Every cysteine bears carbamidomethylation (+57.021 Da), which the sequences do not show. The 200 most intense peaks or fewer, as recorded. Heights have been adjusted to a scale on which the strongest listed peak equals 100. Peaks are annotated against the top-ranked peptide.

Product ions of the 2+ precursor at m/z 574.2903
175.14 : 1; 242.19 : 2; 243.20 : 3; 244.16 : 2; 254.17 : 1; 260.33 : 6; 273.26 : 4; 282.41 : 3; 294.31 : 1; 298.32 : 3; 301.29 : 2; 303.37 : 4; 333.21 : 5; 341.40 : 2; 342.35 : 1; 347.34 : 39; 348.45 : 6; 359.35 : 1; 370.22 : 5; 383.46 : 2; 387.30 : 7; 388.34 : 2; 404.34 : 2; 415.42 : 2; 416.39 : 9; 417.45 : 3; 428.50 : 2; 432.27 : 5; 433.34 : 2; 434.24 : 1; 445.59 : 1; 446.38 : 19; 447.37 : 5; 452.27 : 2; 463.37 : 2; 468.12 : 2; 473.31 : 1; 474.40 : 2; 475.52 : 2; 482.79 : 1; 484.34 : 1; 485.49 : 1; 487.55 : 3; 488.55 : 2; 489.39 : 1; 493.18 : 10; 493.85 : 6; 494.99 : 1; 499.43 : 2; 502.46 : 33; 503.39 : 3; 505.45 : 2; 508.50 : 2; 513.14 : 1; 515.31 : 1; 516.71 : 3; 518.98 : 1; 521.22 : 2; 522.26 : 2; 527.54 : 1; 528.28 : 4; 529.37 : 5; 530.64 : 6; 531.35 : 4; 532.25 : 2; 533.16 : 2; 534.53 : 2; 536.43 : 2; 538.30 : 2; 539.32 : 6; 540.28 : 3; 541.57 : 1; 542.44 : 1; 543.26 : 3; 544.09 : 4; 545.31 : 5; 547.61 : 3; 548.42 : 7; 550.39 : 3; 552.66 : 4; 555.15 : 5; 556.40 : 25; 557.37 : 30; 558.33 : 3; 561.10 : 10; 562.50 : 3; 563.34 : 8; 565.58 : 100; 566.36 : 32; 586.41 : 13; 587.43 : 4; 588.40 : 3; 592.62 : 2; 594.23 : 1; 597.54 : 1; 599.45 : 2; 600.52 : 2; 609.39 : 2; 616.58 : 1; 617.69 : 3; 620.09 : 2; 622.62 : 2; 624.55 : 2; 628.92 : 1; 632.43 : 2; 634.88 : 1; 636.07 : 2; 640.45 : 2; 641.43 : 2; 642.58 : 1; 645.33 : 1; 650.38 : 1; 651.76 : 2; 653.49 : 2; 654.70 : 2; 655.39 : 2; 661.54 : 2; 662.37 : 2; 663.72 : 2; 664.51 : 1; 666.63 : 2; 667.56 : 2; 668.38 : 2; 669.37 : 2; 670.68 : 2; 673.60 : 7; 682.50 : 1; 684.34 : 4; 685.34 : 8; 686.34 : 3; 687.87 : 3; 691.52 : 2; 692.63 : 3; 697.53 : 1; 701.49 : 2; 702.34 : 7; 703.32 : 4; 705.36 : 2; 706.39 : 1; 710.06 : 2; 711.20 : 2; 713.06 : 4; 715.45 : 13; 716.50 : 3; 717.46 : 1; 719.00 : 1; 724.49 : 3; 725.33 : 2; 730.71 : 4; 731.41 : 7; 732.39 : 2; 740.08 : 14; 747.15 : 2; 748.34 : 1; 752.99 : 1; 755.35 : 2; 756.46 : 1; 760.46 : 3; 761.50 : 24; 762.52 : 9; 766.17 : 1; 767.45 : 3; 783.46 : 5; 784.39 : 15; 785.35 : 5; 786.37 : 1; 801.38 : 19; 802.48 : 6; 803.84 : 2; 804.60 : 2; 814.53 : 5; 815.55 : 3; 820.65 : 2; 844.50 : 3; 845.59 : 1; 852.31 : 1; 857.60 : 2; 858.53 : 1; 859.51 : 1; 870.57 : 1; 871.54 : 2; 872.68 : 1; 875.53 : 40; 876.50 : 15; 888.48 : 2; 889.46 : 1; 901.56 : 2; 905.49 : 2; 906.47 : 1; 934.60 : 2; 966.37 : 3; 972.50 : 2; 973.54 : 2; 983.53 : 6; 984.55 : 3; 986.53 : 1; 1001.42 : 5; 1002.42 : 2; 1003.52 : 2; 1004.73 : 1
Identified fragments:
| m/z | ion |
|---|---|
| 260.33 | y2 |
| 347.34 | y3 |
| 446.38 | y4 |
| 761.50 | y6 |
| 875.53 | y7 |
| 1003.52 | y8 |
| 502.46 | y8^2+ |
| 273.26 | b3 |
| 387.30 | b4 |
| 702.34 | b6 |
| 801.38 | b7 |
| 888.48 | b8 |
| 243.20 | y2-17 |
| 557.37 | y5-18 |
| 370.22 | b4-17 |
| 684.34 | b6-18 |
| 685.34 | b6-17 |
| 783.46 | b7-18 |
| 784.39 | b7-17 |
| 983.53 | b9-18 |
| 565.58 | p-18^2+ |
| 388.34 | b4 isotope |
| 447.37 | y4 isotope |
| 686.34 | b6-17 isotope |
| 762.52 | y6 isotope |
| 785.35 | b7-17 isotope |
| 802.48 | b7 isotope |
| 876.50 | y7 isotope |
| 889.46 | b8 isotope |
Interpretation: SGQNWEVSLK, 99%
Calculated monoisotopic mass: 1146.5669 Da | Intensity explained: 45% | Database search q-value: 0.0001

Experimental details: Source organism: Magallana gigas. Sample conditions: material: gill mitochondria; extract: phosphoprotein-enriched mitochondrial proteins. Peptides were produced with trypsin as the protease. Low-resolution MS/MS; allow 0.5 m/z on fragment masses.